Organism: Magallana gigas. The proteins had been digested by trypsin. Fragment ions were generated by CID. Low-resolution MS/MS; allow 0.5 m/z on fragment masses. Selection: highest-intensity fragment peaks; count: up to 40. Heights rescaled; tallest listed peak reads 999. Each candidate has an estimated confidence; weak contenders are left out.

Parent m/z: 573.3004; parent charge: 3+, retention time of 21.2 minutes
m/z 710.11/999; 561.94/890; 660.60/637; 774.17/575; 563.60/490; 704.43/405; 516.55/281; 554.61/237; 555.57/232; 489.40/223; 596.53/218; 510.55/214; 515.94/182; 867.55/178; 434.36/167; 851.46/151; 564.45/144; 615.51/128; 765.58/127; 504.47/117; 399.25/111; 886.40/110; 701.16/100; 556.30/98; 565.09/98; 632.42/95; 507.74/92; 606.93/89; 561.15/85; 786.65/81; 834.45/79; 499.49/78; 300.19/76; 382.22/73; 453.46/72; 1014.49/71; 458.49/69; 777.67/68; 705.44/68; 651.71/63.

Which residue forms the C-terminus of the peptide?
Lysine (K)

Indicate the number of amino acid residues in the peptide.
Peptide length = 16 residues.

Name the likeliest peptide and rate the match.
GNQVKPQVYQSGGEVK
Estimated probability: 0.99

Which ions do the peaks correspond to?
489.40 = y(5), 704.43 = y(7), 867.55 = y(8), 434.36 = y(8)^2, 596.53 = y(11)^2, 660.60 = y(12)^2, 710.11 = y(13)^2, 774.17 = y(14)^2, 516.55 = y(14)^3, 554.61 = y(15)^3, 300.19 = b(3), 399.25 = b(4), 851.46 = b(8), 1014.49 = b(9), 507.74 = b(9)^2, 615.51 = b(11)^2, 786.65 = b(15)^2, 701.16 = y(13)-H2O^2, 382.22 = b(4)-NH3, 834.45 = b(8)-NH3, 777.67 = b(15)-H2O^2, 705.44 = y(7) M+1

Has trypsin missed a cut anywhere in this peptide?
Count: 0.

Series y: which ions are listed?
y5, y7, y8, y11, y12, y13, y14 and y15.